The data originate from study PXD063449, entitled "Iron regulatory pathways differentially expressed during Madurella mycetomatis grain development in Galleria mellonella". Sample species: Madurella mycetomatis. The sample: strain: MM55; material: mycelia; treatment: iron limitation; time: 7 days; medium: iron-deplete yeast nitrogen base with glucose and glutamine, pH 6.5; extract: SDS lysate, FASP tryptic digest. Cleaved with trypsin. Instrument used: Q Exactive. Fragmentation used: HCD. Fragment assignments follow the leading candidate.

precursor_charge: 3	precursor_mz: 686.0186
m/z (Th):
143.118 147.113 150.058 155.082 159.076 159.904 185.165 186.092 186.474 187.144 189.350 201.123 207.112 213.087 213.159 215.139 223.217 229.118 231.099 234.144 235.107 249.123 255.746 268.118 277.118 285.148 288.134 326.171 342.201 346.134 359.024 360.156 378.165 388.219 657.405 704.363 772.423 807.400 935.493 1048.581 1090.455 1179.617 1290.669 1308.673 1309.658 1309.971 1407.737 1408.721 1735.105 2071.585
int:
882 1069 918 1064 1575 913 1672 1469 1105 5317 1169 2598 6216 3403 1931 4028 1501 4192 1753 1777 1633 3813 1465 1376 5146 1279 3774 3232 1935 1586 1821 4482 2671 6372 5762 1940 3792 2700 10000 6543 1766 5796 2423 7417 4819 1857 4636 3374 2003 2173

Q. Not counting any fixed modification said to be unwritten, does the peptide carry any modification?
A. The answer is no.

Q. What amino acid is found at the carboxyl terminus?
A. Lysine (K).

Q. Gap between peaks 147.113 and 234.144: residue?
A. The two peaks differ by 87.031; this matches serine (S), residue mass 87.032.

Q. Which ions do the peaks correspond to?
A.
147.113	y1
155.082	internal PG
159.076	b2
185.165	internal IV-CO
187.144	internal TI-CO
201.123	internal VE-CO
207.112	internal SF-CO
213.087	internal ET-H2O
213.159	internal IV
215.139	internal TI
229.118	internal VE
231.099	internal ET
234.144	y2
235.107	internal SF
249.123	internal FE-CO
277.118	internal FE
288.134	b3-H2O
342.201	internal IVE
360.156	internal VEM
378.165	internal FET
388.219	y4
657.405	y6
704.363	y12^2
772.423	y7
935.493	y8
1048.581	y9
1179.617	y10
1290.669	y11-H2O
1308.673	y11
1407.737	y12

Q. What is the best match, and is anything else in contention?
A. ASFETIVEMIYDRLPGSK (0.99)

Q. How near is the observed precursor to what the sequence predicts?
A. Calculated m/z 686.0188 implies an error of -0.3 ppm.

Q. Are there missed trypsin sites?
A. Missed cleavages: 1; C-terminal to R13.

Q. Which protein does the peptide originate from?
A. Mitochondrial phosphate carrier protein 3, mitochondrial (MMYC01_202318, A0A175WEE4), residues 265 to 282.